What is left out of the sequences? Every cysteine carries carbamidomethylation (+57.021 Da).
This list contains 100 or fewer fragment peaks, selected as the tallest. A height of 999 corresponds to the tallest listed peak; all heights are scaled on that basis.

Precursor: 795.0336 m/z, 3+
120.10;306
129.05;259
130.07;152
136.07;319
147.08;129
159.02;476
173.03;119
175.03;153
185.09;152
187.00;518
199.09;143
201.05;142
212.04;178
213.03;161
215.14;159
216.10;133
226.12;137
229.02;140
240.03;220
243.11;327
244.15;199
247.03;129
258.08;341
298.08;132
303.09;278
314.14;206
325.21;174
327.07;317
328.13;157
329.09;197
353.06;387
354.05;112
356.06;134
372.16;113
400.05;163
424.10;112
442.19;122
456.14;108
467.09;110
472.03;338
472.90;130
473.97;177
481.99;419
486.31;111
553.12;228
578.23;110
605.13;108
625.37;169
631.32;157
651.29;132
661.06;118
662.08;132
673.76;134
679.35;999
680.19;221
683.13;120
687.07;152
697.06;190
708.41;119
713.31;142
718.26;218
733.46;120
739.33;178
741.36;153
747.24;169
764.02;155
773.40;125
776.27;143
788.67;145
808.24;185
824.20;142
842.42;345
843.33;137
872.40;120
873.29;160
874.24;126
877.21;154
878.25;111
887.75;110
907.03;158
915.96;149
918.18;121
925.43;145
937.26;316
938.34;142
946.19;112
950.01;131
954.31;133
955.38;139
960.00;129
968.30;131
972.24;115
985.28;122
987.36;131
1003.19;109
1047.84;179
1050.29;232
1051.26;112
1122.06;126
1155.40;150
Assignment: [-17.0265]-QQIEAFPNDPPILEETCDQR (99%)
Mods: cyclisation to pyroglutamate on the N-terminus
Theoretical neutral mass: 2382.0798 Da
Explained intensity: 27%
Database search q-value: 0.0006
Source protein: GH08712p (Snr1, Q24090)
Residues: 227-246
Precursor neutral mass: 2382.079 Da
Ion assignments: {"y11++": 679.35, "b4": 481.99, "b3": 353.06, "y14++": 842.42, "y7": 937.26, "Imm-F": 120.10, "y2": 303.09, "y8": 1050.29, "b5": 553.12, "b2": 240.03, "y6": 808.24, "a2": 212.04, "y1": 175.03, "y15++": 915.96, "y7 isotope": 938.34, "b3 isotope": 354.05, "y8 isotope": 1051.26, "y4": 578.23}

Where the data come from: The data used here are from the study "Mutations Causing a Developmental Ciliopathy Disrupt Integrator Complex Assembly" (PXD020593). Species listed for the study: Drosophila melanogaster and Homo sapiens. Conditions of this sample: strain: S2. The digesting enzyme was trypsin. Tandem mass spectra were obtained on Orbitrap Fusion. The fragment scans are low resolution (about ±0.5 m/z).